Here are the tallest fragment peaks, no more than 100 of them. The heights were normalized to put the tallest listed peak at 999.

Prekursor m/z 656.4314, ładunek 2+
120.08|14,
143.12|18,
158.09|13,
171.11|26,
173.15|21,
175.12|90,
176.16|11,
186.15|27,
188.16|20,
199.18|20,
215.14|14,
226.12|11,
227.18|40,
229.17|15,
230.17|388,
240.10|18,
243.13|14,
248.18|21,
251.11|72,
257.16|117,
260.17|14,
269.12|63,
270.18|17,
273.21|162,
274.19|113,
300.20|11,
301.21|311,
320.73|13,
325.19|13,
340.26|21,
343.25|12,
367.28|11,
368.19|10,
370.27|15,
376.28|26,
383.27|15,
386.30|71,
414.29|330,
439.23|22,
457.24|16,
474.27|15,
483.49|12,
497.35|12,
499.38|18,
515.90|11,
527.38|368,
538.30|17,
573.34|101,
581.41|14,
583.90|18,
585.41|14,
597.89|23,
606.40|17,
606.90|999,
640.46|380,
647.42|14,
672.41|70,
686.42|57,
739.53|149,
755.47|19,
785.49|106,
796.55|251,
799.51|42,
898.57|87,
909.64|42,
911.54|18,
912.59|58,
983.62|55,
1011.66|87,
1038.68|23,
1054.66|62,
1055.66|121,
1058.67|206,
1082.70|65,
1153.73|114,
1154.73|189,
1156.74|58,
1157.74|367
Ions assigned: 274.19: y(2) +RV, 573.34: y(5) +GLE, 672.41: y(6) +V, 785.49: y(7) +L, 898.57: y(8) +I, 1011.66: y(9) +L, 301.21: b(1) +(tmt)-A, 414.29: b(2) +L, 527.38: b(3) +I, 640.46: b(4) +L, 739.53: b(5) +V, 796.55: b(6) +G, 909.64: b(7) +L, 1038.68: b(8) +E, 597.89: b(9)²⁺ +R, 257.16: y(2)-NH3, 273.21: a(1), 386.30: a(2), 499.38: a(3), 647.42: precursor-H2O²⁺, 143.12: internal-GL-CO, 171.11: internal-GL, 199.18: internal-LI-CO, 215.14: internal-LE-CO, 227.18: internal-LI, 243.13: internal-LE, 270.18: internal-LVG, 340.26: internal-LIL, 383.27: internal-ILVG, 230.17: whole tag
Candidate peptides: {"(tmt)-ALILVGLERV": "99%"}
Formula: C58[13C]4H111N14[15N]O15; Precursor error: -0.5 ppm; Share of listed intensity explained: 52%; Bond coverage: 9 of 9; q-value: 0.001; Residues whose order the peaks leave open: none

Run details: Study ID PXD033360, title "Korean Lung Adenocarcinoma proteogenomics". Organism(s): Homo sapiens. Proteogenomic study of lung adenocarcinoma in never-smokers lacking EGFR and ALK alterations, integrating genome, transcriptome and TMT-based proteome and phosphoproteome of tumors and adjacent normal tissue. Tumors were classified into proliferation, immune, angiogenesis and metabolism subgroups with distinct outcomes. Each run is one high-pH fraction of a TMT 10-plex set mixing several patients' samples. The enzyme used for digestion was trypsin. Instrument: Q Exactive, HCD.